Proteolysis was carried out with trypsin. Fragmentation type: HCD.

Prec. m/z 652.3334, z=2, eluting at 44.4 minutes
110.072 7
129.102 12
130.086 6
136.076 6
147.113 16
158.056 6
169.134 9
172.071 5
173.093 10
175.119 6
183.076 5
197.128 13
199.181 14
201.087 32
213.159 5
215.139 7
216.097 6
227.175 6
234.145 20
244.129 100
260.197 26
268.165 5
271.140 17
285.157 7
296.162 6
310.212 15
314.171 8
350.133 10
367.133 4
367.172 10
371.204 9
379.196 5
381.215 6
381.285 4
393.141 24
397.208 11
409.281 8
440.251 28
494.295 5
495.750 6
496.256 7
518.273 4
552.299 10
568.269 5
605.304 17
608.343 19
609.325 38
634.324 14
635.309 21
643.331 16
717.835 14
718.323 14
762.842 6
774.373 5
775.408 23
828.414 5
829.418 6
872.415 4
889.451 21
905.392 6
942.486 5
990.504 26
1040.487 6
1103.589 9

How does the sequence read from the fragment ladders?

A precursor at m/z 652.3334 with charge 2+ means a neutral mass of 1302.652 Da.

y ladder as read from the C-terminus, with water plus a proton (19.018) as the base:
y1 147.113: +128.095 = K
y2 234.145: +87.032 = S
y3 371.204: +137.059 = H
y4 518.273: +147.069 = F
y5 605.304: +87.031 = S
y7 775.408: +170.104 = a gap consistent with A + V, or G + L/I
y8 889.451: +114.043 = N
y9 990.504: +101.053 = T
y10 1103.589: +113.085 = L/I
Between the last y ion and the whole peptide (MH+): 200.07 = a gap consistent with A + E

b series (read from the N-terminus; start 1.007, a proton):
b2 201.087: +200.080 = a gap consistent with A + E
b3 314.171: +113.084 = L/I

Together the steps give [200.080 Da]LTN[170.104 Da]SFHSK, with each open stretch written as its mass. L is written for L/I.

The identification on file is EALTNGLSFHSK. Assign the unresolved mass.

The gap of 200.080 is EA, calculated 200.080.
The gap of 170.104 is GL, calculated 170.106.
The peptide's calculated mass is 1302.657 Da.

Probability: 99%
Explained peaks:
201.087 b2
990.504 y9
775.408 y7
889.451 y8
234.145 y2
605.304 y5
643.331 precursor-H2O++
147.113 y1
129.102 y1-H2O
397.208 b4-H2O
173.093 a2
552.299 y10++
1103.589 y10
371.204 y3
314.171 b3
110.072 H immonium
285.157 internal-NGL
496.256 y9++ isotope
495.750 y9++
296.162 b3-H2O
130.086 y1-NH3
568.269 b6-H2O
183.076 b2-H2O
518.273 y4
872.415 y8-NH3